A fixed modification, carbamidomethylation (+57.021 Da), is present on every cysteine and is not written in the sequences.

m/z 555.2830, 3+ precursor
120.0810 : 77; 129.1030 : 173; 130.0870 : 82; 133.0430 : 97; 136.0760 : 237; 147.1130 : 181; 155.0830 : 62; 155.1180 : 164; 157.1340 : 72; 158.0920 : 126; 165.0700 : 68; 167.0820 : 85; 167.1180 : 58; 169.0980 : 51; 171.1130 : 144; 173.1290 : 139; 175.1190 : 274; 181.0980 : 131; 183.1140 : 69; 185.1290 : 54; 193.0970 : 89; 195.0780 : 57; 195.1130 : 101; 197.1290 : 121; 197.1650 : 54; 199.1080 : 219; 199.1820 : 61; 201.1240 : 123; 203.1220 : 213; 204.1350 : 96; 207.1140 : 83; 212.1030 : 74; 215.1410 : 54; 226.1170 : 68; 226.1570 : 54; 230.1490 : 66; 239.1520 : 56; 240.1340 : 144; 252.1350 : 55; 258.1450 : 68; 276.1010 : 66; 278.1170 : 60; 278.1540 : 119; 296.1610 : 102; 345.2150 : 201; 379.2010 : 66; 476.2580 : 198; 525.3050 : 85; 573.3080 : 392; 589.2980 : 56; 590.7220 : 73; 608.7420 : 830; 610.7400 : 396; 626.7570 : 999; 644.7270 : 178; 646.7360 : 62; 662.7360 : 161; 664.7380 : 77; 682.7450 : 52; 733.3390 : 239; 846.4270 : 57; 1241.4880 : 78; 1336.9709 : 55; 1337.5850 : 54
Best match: M(+15.99)QKEITALCPPTMK (secure)
Molecular formula: C70H122N18O22S3 | Calculated monoisotopic mass: 1662.8143 Da | Precursor mass error: +7.7 ppm | Explained intensity: 21% | Backbone bonds with an ion: 8 of 13 | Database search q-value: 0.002 | From protein: Actin beta/gamma 1 (MGAL_10B046341, A0A8B6ERS1) | Taxon: Mytilus galloprovincialis | Measured neutral mass: 1662.827 Da | Order not fixed by the main ion series: M1-Q2, K3-A7
Peak labels: 129.1030 y1-H2O; 130.0870 y1-NH3; 133.0430 Imm-C(cam); 147.1130 y1; 181.0980 y3-H2O++; 212.1030 b2-CH4SO; 276.1010 b2; 278.1540 y2; 379.2010 y3; 476.2580 y4; 573.3080 y5; 733.3390 y6; 846.4270 y7

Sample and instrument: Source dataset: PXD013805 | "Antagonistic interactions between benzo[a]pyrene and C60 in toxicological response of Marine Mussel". The origin of the sample is Mytilus galloprovincialis. Digestive gland homogenised in RIPA buffer; 100 µg protein digested by FASP with trypsin, STAGE-tip cleanup; nano RSLC separation, positive ESI on Orbitrap Velos Pro, data-dependent top-10 CID, label-free. Experimental condition: material: digestive gland. Protease: trypsin. The spectra were recorded on LTQ Orbitrap Velos.